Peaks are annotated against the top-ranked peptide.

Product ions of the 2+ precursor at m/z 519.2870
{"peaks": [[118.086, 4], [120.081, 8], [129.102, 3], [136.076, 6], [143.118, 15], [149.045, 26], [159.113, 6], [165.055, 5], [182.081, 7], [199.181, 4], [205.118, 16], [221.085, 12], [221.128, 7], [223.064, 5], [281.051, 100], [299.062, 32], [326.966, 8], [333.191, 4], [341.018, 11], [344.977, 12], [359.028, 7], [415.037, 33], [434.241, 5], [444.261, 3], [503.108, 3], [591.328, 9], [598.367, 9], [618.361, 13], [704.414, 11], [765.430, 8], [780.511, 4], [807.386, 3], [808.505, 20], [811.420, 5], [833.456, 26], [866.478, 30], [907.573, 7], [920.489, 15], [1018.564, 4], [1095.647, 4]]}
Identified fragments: 118.086 y1 | 120.081 F immonium | 205.118 y2 | 444.261 b4 | 591.328 b5 | 704.414 b6 | 833.456 b7 | 920.489 b8
Interpretation: KPAFFLESV
Conf.: confident
Theoretical neutral mass: 1036.5593 Da
Mass error: +0.1 ppm
Intensity explained: 18%
Bonds covered: 5 of 8
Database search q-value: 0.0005
Measured neutral mass: 1036.559 Da

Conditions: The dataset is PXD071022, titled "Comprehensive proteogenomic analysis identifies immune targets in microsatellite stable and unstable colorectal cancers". The analysed material came from Homo sapiens. Conditions of this sample: material: primary tumor tissue (colon); clinical group: colorectal adenocarcinoma; extract: HLA class I peptides (W6/32 immunoprecipitation). Protease treatment was omitted before the peptides were measured. Which instrument? Orbitrap Ascend.